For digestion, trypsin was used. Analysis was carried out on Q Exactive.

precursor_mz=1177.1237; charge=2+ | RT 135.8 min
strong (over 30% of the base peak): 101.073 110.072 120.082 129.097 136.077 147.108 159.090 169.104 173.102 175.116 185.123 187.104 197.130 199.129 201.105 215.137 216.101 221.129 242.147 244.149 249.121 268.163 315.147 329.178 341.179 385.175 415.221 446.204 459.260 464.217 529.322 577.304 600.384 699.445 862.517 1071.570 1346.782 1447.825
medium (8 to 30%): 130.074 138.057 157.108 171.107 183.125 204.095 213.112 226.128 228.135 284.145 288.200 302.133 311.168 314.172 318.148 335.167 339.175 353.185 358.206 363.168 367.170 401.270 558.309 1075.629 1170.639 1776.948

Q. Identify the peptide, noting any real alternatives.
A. TFSQIAEETGLTNVYVAQLLR, 99%

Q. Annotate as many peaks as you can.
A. {"imm(F)": 120.082, "imm(Y)": 136.077, "y1-H2O": 157.108, "y1": 175.116, "a2": 221.129, "b2": 249.121, "y2": 288.200, "IAE internal": 314.172, "b3-H2O": 318.148, "FSQ internal": 363.168, "b4-H2O": 446.204, "b4": 464.217, "b5": 577.304, "y5": 600.384, "y6": 699.445, "y7": 862.517, "y9": 1075.629, "y12": 1346.782, "y13": 1447.825, "y16": 1776.948}

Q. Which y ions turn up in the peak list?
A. y1, y2, y5, y6, y7, y9, y12, y13 and y16.

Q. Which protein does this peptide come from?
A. Cyanate lyase C-terminal domain-containing protein (KY290_037692, A0ABQ7TW95), residues 21 to 41 (shared; other genes: 1).